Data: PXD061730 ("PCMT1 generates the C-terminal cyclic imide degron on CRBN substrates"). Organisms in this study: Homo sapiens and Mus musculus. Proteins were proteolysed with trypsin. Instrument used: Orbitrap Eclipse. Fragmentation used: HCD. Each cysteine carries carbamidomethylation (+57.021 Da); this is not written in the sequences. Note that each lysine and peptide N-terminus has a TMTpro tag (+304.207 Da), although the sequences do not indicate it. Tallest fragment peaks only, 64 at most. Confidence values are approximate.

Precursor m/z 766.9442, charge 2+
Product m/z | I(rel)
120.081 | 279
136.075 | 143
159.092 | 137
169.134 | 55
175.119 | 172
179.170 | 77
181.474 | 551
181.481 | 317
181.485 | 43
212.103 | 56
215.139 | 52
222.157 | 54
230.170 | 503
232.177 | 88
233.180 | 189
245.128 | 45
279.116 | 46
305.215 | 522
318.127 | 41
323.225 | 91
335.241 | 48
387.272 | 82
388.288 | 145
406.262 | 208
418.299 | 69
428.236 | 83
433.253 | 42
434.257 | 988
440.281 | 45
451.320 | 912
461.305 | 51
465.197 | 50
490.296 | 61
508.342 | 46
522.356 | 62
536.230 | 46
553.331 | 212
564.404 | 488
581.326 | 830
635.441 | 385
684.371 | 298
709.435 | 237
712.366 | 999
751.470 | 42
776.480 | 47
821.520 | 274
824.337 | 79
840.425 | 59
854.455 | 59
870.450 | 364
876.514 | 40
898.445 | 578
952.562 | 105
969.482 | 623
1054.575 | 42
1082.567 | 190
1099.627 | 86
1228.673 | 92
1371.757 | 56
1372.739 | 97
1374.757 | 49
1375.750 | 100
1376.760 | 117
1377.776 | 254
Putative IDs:
  EFMWALK, probability 0.99
Modified residues: only the fixed ones | Molecular formula: C61[13C]14H115N11[15N]4O16S | Theoretical neutral mass: 1531.8718 Da | Precursor mass error: +1.3 ppm | Explained intensity: 66% | Observed mass: 1531.874 Da | Residues the ladder does not order: none
Labelled peaks:
imm. F: 120.081
imm. W: 159.092
int(FM): 279.116
intact tag: 305.215
int(MW): 318.127
a1: 406.262
b1: 434.257
y1: 451.320
int(FMW): 465.197
int(FMWA): 536.230
a2: 553.331
y2: 564.404
b2: 581.326
y3: 635.441
a3: 684.371
b3: 712.366
y4: 821.520
a4: 870.450
b4: 898.445
y5: 952.562
b5: 969.482
a6: 1054.575
b6: 1082.567
y6: 1099.627